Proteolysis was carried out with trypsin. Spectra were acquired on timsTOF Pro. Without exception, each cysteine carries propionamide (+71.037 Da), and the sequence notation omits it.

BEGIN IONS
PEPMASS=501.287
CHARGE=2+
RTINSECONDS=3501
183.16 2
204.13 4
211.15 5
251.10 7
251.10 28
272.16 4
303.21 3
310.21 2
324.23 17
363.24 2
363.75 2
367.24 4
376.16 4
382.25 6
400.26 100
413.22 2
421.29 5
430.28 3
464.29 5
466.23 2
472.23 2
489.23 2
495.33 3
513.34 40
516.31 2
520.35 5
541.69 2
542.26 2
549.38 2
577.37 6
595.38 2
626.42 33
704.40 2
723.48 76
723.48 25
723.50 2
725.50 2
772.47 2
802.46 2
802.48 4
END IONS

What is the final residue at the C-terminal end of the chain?
That is lysine (K).

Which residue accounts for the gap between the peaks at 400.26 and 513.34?
The difference is 113.08, which corresponds to leucine or isoleucine (L/I), residue mass 113.08.

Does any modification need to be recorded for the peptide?
Modifications to report: none.

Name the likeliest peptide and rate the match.
DYPLIPVGK, 0.99

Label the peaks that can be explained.
y2 204.13
y3 303.21
y4 400.26
y5 513.34
y6 626.42
y7 723.48
b3 376.16
b4 489.23
y4-H2O 382.25
a2 251.10
IPV internal 310.21
PLIPV internal 520.35
PLIPVG internal 577.37

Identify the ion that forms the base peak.
m/z 400.26: y4, the last 4 residues (PVGK), charge 1+.

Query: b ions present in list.
b3 and b4.

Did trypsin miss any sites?
It has none.